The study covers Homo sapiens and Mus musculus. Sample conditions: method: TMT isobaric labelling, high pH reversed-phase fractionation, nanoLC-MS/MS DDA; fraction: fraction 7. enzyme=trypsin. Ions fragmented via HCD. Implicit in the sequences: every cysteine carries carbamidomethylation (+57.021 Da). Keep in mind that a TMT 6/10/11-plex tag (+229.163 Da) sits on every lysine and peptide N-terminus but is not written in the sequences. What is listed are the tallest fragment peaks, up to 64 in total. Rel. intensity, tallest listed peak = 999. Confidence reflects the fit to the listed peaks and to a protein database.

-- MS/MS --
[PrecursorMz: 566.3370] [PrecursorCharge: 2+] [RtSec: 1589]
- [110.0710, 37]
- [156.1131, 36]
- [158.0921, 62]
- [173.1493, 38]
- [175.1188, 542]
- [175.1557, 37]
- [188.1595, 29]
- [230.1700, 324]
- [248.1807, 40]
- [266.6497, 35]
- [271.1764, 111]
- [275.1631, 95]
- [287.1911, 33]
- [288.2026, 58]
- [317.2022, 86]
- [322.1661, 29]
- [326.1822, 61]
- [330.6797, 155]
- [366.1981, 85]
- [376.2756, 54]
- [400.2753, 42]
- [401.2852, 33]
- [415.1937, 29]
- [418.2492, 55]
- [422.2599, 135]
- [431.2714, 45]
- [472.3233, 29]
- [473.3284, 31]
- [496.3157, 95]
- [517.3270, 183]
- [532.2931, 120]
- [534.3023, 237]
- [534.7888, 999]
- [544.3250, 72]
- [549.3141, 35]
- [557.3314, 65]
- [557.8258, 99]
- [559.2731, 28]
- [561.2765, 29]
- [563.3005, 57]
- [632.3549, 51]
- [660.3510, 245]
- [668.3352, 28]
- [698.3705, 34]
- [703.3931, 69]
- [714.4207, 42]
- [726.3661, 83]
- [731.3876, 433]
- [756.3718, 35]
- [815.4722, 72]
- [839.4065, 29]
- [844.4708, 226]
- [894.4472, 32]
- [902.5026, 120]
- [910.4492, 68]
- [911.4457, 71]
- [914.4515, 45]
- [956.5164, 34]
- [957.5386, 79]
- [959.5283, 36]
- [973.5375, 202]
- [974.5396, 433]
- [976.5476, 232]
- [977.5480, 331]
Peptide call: STNQAIIR
Conf.: firm, 99%
Other possibilities: none found
Molecular formula: C45[13C]4H87N14[15N]O15; Monoisotopic mass: 1130.6611 Da; Precursor mass error: -1.4 ppm; Explained intensity: 37%; Source protein: Armadillo repeat-containing protein 10 (Armc10, Q9D0L7); Position in protein: 91-98; Specificity: one end was not made by the enzyme; Order not fixed by the main ion series: none
Explained peaks: 175.1188 -> y1 | 288.2026 -> y2 | 401.2852 -> y3 | 472.3233 -> y4 | 714.4207 -> y6 | 815.4722 -> y7 | 317.2022 -> b1 | 418.2492 -> b2 | 532.2931 -> b3 | 660.3510 -> b4 | 731.3876 -> b5 | 844.4708 -> b6 | 158.0921 -> y1-NH3 | 271.1764 -> y2-NH3 | 632.3549 -> a4 | 703.3931 -> a5 | 557.3314 -> precursor-H2O++ | 557.8258 -> precursor-NH3++ | 415.1937 -> TNQA internal | 230.1700 -> cleaved tag